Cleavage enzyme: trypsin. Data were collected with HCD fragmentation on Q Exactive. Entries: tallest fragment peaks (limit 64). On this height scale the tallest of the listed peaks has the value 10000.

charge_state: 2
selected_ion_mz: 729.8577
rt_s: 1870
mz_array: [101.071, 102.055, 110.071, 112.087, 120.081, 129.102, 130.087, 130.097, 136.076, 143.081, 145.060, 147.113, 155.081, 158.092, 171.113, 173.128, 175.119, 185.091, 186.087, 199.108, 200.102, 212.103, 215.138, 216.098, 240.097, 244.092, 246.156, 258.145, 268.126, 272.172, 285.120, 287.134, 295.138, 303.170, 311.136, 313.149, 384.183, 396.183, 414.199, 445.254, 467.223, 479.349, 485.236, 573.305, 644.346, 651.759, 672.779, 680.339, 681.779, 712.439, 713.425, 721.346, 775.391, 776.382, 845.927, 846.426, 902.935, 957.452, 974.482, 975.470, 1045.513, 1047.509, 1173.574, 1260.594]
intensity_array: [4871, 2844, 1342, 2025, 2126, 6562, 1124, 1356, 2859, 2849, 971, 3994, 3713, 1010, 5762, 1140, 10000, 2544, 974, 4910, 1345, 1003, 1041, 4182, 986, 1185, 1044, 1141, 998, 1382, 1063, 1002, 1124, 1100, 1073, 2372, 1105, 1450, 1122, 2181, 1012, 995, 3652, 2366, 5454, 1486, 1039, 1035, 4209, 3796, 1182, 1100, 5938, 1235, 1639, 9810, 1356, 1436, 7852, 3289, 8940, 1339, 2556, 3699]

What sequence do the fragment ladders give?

With a charge of 2+, the precursor at m/z 729.8577 amounts to 1457.701 Da as a neutral molecule.

Start at 19.018 (water plus a proton) and follow the y series from the C-terminus:
y1 175.119: +156.101 = R
y2 246.156: +71.037 = A
y4 445.254: +199.098 = a gap that could be A + Q
y5 573.305: +128.051 = Q
y6 644.346: +71.041 = A
y7 775.391: +131.045 = M
y8 846.426: +71.035 = A
y9 974.482: +128.056 = Q
y10 1045.513: +71.031 = A
y11 1173.574: +128.061 = Q
y12 1260.594: +87.020 = S
Mass difference, last y ion to MH+: 198.11 = a gap that could be P + T

b-ion ladder, read starting at the N-terminus, from a single proton (1.007):
b2 199.108: +198.101 = a gap that could be P + T
b4 414.199: +215.091 = a gap that could be N + T, or Q + S
b5 485.236: +71.037 = A

So far the sequence reads <gap 198.101>SQAQAMAQ<gap 199.098>AR, with masses in place of the unread parts.

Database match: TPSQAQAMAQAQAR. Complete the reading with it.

Gap 198.101 -> TP (198.100)
Gap 199.098 -> AQ (199.096)
Total: 1457.705 Da calculated, 1457.701 Da from the precursor.

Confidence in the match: high
Assigned peaks:
175.119,y_1
246.156,y_2
445.254,y_4
573.305,y_5
644.346,y_6
775.391,y_7
846.426,y_8
974.482,y_9
1045.513,y_10
1173.574,y_11
1260.594,y_12
199.108,b_2
414.199,b_4
485.236,b_5
158.092,y_1-NH3
957.452,y_9-NH3
268.126,b_3-H2O
396.183,b_4-H2O
467.223,b_5-H2O
171.113,a_2
258.145,a_3
721.346,p-NH3++
185.091,internal-PS
200.102,internal-QA
216.098,internal-SQ
287.134,internal-SQA
295.138,internal-PSQ-H2O
313.149,internal-PSQ
101.071,immonium Q
112.087,immonium R-NH3